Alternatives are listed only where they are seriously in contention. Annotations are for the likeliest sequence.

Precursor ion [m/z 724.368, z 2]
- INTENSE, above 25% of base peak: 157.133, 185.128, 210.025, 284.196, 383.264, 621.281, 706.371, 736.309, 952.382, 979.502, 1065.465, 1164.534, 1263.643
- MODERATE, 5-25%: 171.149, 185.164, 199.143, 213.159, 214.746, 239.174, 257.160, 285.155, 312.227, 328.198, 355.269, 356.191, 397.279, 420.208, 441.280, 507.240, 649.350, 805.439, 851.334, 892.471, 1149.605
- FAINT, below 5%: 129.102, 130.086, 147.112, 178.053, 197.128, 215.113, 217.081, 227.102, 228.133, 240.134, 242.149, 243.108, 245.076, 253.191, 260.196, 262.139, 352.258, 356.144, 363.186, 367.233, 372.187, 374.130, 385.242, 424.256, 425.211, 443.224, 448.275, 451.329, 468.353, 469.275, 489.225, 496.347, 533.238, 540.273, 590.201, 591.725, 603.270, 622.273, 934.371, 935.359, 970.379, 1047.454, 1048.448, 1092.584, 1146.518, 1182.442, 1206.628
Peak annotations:
y1 +K	147.112
y2 +D	262.139
y3 +T	363.186
y4 +G	420.208
y5 +S	507.240
y6 +N	621.281
y7 +N[Deamidated]	736.309
y8 +D	851.334
y9 +T	952.382
y10 +I	1065.465
y10++	533.238
y11 +V	1164.534
b2 +AL	185.128
b3 +V	284.196
b4 +V	383.264
b5 +I	496.347
y1-H2O	129.102
y1-NH3	130.086
y5-H2O	489.225
y6-H2O	603.270
y9-H2O	934.371
y9-NH3	935.359
y10-H2O	1047.454
y10-NH3	1048.448
y11-H2O	1146.518
a2	157.133
a4	355.269
a5	468.353
VV-CO internal	171.149
LV-CO internal	185.164
VV internal	199.143
LV internal	213.159
TD internal	217.081
LVV internal	312.227
N[Deamidated]NSG internal	374.130
First choice: ALVVITDN[Deamidated]NSGTDK
Assignment confidence: strong, 95%
Bond coverage: 12 of 13 | Protein match: Hemicentin-like protein (g11674, M1HHN9) | Precursor neutral mass: 1446.721 Da | Order not shown by the fragments: A1-L2

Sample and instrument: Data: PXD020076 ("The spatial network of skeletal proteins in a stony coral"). Source organism: Stylophora pistillata. The sample: material: skeleton (cleaned skeletal powder); treatment: BS3 cross-linking; extract: EDTA-soluble skeletal organic matrix. The digest was prepared with trypsin. The spectra were recorded on Q Exactive HF.